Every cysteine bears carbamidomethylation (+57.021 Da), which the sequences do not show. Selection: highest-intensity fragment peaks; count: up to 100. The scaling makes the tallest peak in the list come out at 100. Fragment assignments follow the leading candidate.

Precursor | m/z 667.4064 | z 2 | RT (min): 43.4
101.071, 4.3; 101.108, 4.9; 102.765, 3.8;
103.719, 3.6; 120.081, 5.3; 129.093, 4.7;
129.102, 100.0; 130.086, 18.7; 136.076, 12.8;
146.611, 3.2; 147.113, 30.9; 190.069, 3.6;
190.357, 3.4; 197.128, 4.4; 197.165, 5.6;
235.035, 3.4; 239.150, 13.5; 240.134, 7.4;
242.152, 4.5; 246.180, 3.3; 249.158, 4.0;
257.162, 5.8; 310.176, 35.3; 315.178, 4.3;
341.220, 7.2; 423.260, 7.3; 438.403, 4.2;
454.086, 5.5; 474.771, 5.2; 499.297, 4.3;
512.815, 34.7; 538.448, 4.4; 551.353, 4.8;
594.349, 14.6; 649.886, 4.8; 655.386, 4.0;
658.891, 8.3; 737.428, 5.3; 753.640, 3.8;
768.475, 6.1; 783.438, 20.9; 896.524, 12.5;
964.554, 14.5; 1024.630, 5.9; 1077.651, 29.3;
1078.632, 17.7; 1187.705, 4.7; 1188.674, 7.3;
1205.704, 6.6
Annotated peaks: Imm-Q (101.071); a1 (101.108); y1-H2O (129.102); y1-NH3 (130.086); Imm-Y (136.076); y1 (147.113); b2-H2O (239.150); b2-NH3 (240.134); b2 (257.162); y2 (310.176); internal INL (341.220); y3 (423.260); b8++ (512.815); y4 (551.353); b9++ (594.349); precursor-NH3++ (658.891); y5 (737.428); b6 (783.438); y7 (964.554); b8 (1024.630); y8 (1077.651); b9 (1187.705); y9-NH3 (1188.674); y9 (1205.704)
Proposed sequence: KQINLWKIYK (0.99)
Modified residues: none | Formula: C65H104N16O14 | Monoisotopic mass: 1332.7918 Da | Error: +4.8 ppm | Intensity explained: 76% | Bond coverage: 8 of 9 | Taxon: Homo sapiens | Neutral mass: 1332.798 Da | Order taken from the database: N4-L5

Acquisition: The analysed material came from Homo sapiens. Sample details: strain: SUP-B15; material: cells; extract: HLA class I bound peptides (immunoprecipitation); method: Q Exactive. Precursors were fragmented using HCD.